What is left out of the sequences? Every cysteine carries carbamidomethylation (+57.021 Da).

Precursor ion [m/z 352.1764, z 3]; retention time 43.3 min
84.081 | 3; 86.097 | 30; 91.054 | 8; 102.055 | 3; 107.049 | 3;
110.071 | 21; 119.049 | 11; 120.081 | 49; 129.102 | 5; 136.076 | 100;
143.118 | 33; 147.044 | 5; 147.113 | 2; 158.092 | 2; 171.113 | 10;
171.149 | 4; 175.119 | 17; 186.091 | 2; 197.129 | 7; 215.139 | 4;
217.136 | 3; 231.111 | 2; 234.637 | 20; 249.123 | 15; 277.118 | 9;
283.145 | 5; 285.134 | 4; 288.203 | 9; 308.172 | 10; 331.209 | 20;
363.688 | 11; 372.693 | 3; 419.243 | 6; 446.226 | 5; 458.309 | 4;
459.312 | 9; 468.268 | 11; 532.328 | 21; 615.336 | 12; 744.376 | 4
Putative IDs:
  YFEFHGVR (confidence 99%)
Modified residues: none
Elemental formula: C51H67N13O12
Bond coverage: 6 of 7
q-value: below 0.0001
Protein match: Sulfotransferase 4A1 (Sult4a1, P63046)
Precursor neutral mass: 1053.507 Da
What each peak is: {"E immonium": 102.055, "H immonium": 110.071, "F immonium": 120.081, "Y immonium": 136.076, "y(1)-NH3": 158.092, "y(1)": 175.119, "y(4)++": 234.637, "internal-FE-CO": 249.123, "internal-FE": 277.118, "a(2)": 283.145, "internal-FH": 285.134, "y(5)++": 308.172, "y(3)": 331.209, "y(6)-H2O++": 363.688, "y(6)++": 372.693, "y(7)++": 446.226, "y(4)": 468.268, "y(5)": 615.336, "y(6)": 744.376}

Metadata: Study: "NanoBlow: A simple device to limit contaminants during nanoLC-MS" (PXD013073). The biological source of the sample is Mus musculus. Whole mouse brain lysed in SDC, reduced/alkylated, trypsin digested, HLB-SPE cleanup; Easy-nLC 1000 with 7 cm C18-AQ column, 12 or 120 min gradients, Q Exactive positive mode, top-15 DDA HCD. The sample: material: brain tryptic digest; dose: 100 ng peptide injected. The protease here was trypsin. Mass spectrometer: Q Exactive. Fragmentation method: HCD.